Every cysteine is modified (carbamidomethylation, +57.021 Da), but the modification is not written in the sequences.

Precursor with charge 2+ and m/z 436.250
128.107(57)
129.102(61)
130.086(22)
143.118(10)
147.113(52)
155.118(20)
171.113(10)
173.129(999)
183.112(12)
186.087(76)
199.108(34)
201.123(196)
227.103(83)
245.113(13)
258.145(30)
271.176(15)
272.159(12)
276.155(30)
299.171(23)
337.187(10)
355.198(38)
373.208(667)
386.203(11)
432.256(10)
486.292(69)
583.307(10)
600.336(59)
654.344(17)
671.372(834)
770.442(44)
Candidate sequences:
1) TVANIPEK 99%
Modifications: none
Explained intensity: 96%
Backbone bonds with an ion: 7 of 7
Residues the ladder does not order: none
Peaks accounted for:
ion	m/z
y1-H2O	129.102
y1-NH3	130.086
int(VA-CO)	143.118
y1	147.113
int(VA)	171.113
a2	173.129
b2-H2O	183.112
int(AN)	186.087
int(PE-CO)	199.108
b2	201.123
int(PE)	227.103
y2-H2O	258.145
b3	272.159
y2	276.155
int(ANI)	299.171
y3-H2O	355.198
y3	373.208
b4	386.203
y4	486.292
y5-NH3	583.307
y5	600.336
y6-NH3	654.344
y6	671.372
y7	770.442

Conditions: Source organism: Homo sapiens. These are HCD spectra.